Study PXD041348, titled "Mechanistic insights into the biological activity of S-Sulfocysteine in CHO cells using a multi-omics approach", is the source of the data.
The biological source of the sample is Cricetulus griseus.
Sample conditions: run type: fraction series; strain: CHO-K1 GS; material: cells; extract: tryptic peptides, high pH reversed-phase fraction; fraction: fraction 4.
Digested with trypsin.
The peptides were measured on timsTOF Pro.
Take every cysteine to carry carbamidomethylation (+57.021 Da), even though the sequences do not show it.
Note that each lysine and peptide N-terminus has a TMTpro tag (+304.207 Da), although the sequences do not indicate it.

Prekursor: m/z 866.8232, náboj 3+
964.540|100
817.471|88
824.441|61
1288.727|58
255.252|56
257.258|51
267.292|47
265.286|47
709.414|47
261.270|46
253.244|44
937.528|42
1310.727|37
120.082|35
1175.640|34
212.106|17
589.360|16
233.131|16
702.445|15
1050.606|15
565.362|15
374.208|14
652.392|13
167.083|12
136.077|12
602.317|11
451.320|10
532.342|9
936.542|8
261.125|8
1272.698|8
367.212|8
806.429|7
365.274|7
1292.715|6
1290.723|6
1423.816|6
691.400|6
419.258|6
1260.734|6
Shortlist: {"NLGLDFPNLPYLLDGSNK": "99%"}
Modified residues: only the fixed ones | Elemental formula: C107[13C]14H190N24[15N]4O34 | Intensity explained: 65% | Backbone bonds with an ion: 15 of 17
Fragment ions: [(120.082, "imm. F"), (136.077, "imm. Y"), (261.125, "internal-PY"), (374.208, "internal-LPY"), (419.258, "b_1"), (451.320, "y_1"), (532.342, "b_2"), (565.362, "y_2"), (589.360, "b_3"), (602.317, "internal-PYLLD"), (652.392, "y_3"), (691.400, "y_4-H2O"), (702.445, "b_4"), (709.414, "y_4"), (806.429, "y_5-H2O"), (817.471, "b_5"), (824.441, "y_5"), (936.542, "a_6"), (937.528, "y_6"), (964.540, "b_6"), (1050.606, "y_7"), (1175.640, "b_8"), (1288.727, "b_9"), (1292.715, "y_9-H2O"), (1310.727, "y_9"), (1423.816, "y_10")]